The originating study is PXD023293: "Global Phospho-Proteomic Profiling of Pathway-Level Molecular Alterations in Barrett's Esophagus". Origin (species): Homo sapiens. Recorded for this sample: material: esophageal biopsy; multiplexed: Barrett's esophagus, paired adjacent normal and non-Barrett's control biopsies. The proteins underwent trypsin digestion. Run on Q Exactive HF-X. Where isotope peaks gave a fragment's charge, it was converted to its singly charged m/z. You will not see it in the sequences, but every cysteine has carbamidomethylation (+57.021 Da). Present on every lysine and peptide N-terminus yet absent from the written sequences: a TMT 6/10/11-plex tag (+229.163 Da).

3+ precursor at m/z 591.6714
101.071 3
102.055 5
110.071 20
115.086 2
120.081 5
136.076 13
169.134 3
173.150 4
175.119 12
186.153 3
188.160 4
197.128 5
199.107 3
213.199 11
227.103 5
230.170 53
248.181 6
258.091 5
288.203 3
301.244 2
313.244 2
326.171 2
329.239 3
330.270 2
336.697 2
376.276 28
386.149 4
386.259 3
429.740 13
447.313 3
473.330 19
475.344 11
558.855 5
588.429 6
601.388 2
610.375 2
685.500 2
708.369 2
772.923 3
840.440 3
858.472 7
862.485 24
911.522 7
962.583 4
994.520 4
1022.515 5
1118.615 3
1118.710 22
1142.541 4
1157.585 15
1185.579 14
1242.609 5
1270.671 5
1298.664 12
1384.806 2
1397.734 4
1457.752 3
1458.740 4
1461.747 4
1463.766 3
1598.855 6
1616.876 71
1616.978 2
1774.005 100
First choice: CKDCYLVK
Confidence: very strong, 99%
Modified residues: only the fixed ones
Formula: C70[13C]12H136N15[15N]3O20S2
Calculated monoisotopic mass: 1771.9933 Da
Mass error: -0.5 ppm
Matched intensity: 33%
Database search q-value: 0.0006
Residues whose order the peaks leave open: C1-D3
Fragment ions:
| m/z | ion |
|---|---|
| 136.08 | imm(Y) |
| 230.17 | cleaved tag |
| 376.28 | y1 |
| 475.34 | y2 |
| 588.43 | y3 |
| 862.49 | b3 |
| 911.52 | y5 |
| 994.52 | a4 |
| 1022.52 | b4 |
| 1157.59 | a5 |
| 1185.58 | b5 |
| 1270.67 | a6 |
| 1298.66 | b6 |
| 1397.73 | b7 |